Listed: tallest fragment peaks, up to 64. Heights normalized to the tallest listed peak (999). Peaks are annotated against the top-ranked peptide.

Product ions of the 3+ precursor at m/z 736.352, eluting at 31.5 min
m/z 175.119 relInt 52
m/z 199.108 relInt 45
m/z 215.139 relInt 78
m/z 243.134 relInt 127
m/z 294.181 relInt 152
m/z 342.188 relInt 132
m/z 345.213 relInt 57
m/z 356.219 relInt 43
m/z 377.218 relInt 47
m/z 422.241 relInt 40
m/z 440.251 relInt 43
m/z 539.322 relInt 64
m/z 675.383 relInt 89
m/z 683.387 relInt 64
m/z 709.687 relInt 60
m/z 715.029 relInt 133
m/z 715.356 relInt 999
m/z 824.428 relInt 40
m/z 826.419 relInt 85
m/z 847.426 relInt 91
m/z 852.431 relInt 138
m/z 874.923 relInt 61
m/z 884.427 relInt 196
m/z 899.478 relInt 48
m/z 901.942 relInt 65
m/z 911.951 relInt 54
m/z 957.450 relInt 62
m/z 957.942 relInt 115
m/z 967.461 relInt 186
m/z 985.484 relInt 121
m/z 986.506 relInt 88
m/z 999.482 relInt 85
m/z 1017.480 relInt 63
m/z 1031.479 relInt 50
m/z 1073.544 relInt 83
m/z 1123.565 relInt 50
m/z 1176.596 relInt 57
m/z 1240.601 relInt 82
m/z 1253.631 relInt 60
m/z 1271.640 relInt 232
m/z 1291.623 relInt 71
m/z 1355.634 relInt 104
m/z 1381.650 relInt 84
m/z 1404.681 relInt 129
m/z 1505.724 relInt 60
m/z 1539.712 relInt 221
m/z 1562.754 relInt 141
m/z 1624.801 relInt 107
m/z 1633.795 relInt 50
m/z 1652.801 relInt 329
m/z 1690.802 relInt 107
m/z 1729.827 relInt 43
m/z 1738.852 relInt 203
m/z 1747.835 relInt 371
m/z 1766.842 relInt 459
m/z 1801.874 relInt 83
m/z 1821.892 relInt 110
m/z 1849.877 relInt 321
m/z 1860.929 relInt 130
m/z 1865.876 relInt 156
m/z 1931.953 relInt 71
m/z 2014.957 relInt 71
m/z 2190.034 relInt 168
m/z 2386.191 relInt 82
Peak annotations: 294.181 = y2, 826.419 = y7, 1240.601 = y10, 1355.634 = y11, 1865.876 = y17, 342.188 = b4, 852.431 = b10, 967.461 = b11, 1123.565 = b12, 1381.650 = b14, 1539.712 = b16, 1652.801 = b17, 1766.842 = b18, 957.450 = b19^2, 377.218 = y3-CH4SO, 675.383 = y6-CH4SO, 1176.596 = y10-CH4SO, 1291.623 = y11-CH4SO, 1801.874 = y17-CH4SO, 1031.479 = y19-NH3^2, 874.923 = b18-H2O^2, 1849.877 = b19-CH4SO, 1624.801 = a17, 1738.852 = a18, 715.029 = p-CH4SO^3
Call: AGGRPGLGGEDREESALNM(ox)FK [0.90]
Calculated monoisotopic mass: 2206.0437 Da | Share of listed intensity explained: 43% | Cleavages seen: 9 of 20 | Taxon: Sordaria macrospora | Residues the ladder does not order: A1-R4, P5-E10, S15-A16, F20-K21

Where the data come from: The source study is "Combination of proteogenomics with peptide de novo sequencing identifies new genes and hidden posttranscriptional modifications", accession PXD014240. Organism: Sordaria macrospora. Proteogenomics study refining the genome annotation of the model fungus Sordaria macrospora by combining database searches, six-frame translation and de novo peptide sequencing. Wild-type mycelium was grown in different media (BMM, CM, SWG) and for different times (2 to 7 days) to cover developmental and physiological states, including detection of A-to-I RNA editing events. Conditions of this sample: strain: R19027 (wild type); genotype: wild type; genome: PRJNA391581; material: mycelium; time: 7 days; medium: BMM liquid medium; method: trypsin digestion, pH 8. Peptides were produced with trypsin as the protease.